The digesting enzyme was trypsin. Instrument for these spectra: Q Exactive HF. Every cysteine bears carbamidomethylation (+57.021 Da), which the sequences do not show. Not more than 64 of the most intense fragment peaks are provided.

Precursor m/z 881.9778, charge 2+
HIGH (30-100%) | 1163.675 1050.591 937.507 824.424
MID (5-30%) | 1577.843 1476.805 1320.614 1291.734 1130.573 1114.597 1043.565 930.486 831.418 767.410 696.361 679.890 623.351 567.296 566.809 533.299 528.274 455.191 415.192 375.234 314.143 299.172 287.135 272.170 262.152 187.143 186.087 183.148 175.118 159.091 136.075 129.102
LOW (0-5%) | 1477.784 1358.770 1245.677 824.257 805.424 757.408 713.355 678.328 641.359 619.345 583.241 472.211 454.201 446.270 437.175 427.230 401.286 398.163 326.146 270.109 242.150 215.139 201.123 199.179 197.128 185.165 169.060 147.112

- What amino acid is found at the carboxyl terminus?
  Arginine, i.e. R.

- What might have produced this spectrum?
  GQTGQQLLLGAYSALSR
Match confidence: very strong, 99%
Could also be: none

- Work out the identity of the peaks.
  {"y8": 824.424, "y9": 937.507, "y10": 1050.591, "y11": 1163.675, "y12": 1291.734, "b2": 186.087, "y6": 696.361, "y1": 175.118, "b3": 287.135, "y7": 767.410, "immonium Y": 136.075, "y14": 1476.805, "int(QTGQ)": 415.192, "b5-NH3": 455.191, "y5": 533.299, "y15": 1577.843, "y3": 375.234, "y2": 262.152, "int(GQQ)": 314.143, "y4": 446.270, "b5": 472.211, "b7": 713.355, "int(QL)": 242.150, "b5-H2O": 454.201, "b6-NH3": 583.241, "int(LS)": 201.123, "b4-H2O": 326.146, "b3-NH3": 270.109, "int(GQQL)": 427.230, "b2-NH3": 169.060}

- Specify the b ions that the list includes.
  b2, b3, b5 and b7.

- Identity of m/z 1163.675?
  m/z 1163.675, ion y11, the last 11 residues (LLLGAYSALSR), charge 1+.

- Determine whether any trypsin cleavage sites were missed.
  None were missed.